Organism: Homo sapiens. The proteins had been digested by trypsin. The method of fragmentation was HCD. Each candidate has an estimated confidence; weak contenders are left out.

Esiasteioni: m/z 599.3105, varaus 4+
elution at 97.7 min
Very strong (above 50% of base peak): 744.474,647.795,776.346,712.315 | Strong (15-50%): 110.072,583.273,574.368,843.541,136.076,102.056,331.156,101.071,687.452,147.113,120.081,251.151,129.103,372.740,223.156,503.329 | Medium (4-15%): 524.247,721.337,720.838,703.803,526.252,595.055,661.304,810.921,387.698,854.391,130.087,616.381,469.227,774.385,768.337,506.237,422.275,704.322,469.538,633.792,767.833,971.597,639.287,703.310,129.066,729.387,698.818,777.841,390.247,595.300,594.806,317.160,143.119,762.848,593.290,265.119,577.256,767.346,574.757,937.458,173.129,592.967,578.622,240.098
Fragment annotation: {"y1+": 147.113, "y3+": 390.247, "y4+": 503.329, "y5+": 574.368, "y6+": 687.452, "y7+": 744.474, "y7++": 372.740, "y8+": 843.541, "y8++": 422.275, "y9+": 971.597, "y13++": 729.387, "y14++": 810.921, "b2+": 251.151, "b5+": 524.247, "b6+": 661.304, "b6++": 331.156, "b7+": 774.385, "b7++": 387.698, "b8+": 937.458, "b8++": 469.227, "b9++": 526.252, "b10++": 583.273, "b11++": 647.795, "b12++": 712.315, "b13++": 776.346, "b15++": 854.391, "y1-H2O+": 129.103, "y1-NH3+": 130.087, "b5-H2O+": 506.237, "b10-NH3++": 574.757, "b11-NH3++": 639.287, "b12-H2O++": 703.310, "b12-NH3++": 703.803, "b13-H2O++": 767.346, "b13-NH3++": 767.833, "a2+": 223.156, "p-H2O++++": 594.806, "p-NH3++++": 595.055, "Q immonium": 101.071, "E immonium": 102.056, "H immonium": 110.072, "Y immonium": 136.076, "p-NH3++++ 13C": 595.300, "b13-NH3++ 13C": 768.337}
Top candidate: HIDSAHLYNNEEQVGLAIRSK
Estimated confidence: confident, 99%
Next best: none
Modified residues: none
Molecular formula: C103H164N32O34
Calculated mass: 2393.2088 Da
Precursor mass error: +1.7 ppm
Observed mass: 2393.213 Da
Order not fixed by the main ion series: H1-I2, D3-A5, R19-S20